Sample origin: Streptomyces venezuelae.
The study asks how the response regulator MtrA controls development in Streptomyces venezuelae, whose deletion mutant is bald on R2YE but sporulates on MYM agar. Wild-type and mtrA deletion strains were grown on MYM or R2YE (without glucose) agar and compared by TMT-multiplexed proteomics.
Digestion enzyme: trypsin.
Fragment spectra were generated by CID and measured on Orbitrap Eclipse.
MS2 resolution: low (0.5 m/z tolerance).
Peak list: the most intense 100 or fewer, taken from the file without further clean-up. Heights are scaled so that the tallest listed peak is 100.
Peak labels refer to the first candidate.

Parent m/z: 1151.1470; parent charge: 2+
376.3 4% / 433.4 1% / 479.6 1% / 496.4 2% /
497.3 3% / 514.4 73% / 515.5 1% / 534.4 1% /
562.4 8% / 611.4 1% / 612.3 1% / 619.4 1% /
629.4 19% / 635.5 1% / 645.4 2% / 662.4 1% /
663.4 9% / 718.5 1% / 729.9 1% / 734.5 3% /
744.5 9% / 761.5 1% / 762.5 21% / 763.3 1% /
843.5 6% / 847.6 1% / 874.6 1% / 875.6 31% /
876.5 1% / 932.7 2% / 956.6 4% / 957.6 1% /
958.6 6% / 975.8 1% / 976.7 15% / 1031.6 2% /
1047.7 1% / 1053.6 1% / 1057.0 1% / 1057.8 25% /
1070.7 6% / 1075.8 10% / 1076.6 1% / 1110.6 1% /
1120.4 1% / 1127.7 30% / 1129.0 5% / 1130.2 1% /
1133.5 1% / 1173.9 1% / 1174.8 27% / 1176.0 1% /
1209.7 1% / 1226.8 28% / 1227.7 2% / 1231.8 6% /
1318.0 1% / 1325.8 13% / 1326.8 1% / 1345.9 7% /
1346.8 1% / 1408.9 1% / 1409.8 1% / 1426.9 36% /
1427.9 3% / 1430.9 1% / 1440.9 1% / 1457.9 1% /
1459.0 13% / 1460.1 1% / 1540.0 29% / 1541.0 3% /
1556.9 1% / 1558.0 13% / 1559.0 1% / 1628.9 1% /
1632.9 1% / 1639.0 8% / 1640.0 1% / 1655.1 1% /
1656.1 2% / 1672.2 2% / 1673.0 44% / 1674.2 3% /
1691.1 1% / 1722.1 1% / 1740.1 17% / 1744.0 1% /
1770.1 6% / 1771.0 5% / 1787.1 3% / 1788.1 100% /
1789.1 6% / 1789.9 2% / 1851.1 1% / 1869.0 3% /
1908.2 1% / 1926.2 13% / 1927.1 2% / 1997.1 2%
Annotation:
514.4,y(4)
629.4,y(5) +D
843.5,y(7) +VD
956.6,y(8) +L
1070.7,y(9) +N
1127.7,y(10) +G
1226.8,y(11) +V
1325.8,y(12) +V
1426.9,y(13) +T
1540.0,y(14) +I
1639.0,y(15) +V
1740.1,y(16) +T
1869.0,y(17) +E
1926.2,y(18) +G
376.3,b(1) +[+304.2071]-A
562.4,b(3) +GE
762.5,b(5) +TV
875.6,b(6) +I
976.7,b(7) +T
1075.8,b(8) +V
1174.8,b(9) +V
1231.8,b(10) +G
1345.9,b(11) +N
1459.0,b(12) +L
1558.0,b(13) +V
1673.0,b(14) +D
1788.1,b(15) +D
497.3,y(4)-NH3
645.4,b(4)-H2O
958.6,b(7)-H2O
1057.8,b(8)-H2O
1770.1,b(15)-H2O
1997.1,b(17)-NH3
734.5,a(5)
663.4,b(4) or y(12)++
744.5,y(6) or b(5)-H2O
515.5,y(4) iso1
763.3,b(5) iso1
876.5,b(6) iso1
957.6,y(8) iso1
1076.6,b(8) iso1
1176.0,b(9) iso1
1227.7,y(11) iso1
1326.8,y(12) iso1
1346.8,b(11) iso1
1427.9,y(13) iso1
1460.1,b(12) iso1
1559.0,b(13) iso1
1640.0,y(15) iso1
1674.2,b(14) iso1
1789.1,b(15) iso1
1927.1,y(18) iso1
Leading candidate: [+304.2071]-AGETVITVVGNLVDDPELR (strong, 90%)
Modified residues: a TMTpro tag on the N-terminus; Theoretical neutral mass: 2300.2548 Da; Intensity explained: 92%; Cleavages seen: 15 of 18; Order taken from the database: P16-R19